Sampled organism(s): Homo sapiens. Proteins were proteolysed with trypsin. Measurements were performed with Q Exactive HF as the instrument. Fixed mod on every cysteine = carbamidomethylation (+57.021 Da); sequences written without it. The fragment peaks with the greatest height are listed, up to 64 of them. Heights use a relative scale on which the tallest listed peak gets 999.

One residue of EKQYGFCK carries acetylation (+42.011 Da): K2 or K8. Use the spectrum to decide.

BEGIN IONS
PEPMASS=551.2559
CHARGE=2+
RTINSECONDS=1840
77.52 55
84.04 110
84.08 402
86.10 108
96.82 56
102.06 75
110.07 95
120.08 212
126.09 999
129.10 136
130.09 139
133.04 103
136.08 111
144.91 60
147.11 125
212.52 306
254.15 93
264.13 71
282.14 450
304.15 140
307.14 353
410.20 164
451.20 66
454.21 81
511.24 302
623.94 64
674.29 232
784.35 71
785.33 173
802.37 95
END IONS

The observation of y2 at 307.14, y4 at 511.24 and y5 at 674.29 is consistent with K2 and inconsistent with K8. It is on K2, making the peptide EK[+42.0106]QYGFCK.

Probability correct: 99%
Peak labels:
84.04: imm(E-18)
84.08: imm(K-17)
102.06: a1
120.08: imm(F)
126.09: imm(K(ac)-17)
129.10: y1-18
130.09: y1-17
133.04: imm(C(cam))
136.08: imm(Y)
147.11: y1
282.14: b2-18
307.14: y2
410.20: b3-18
454.21: y3
511.24: y4
674.29: y5
785.33: y6-17
802.37: y6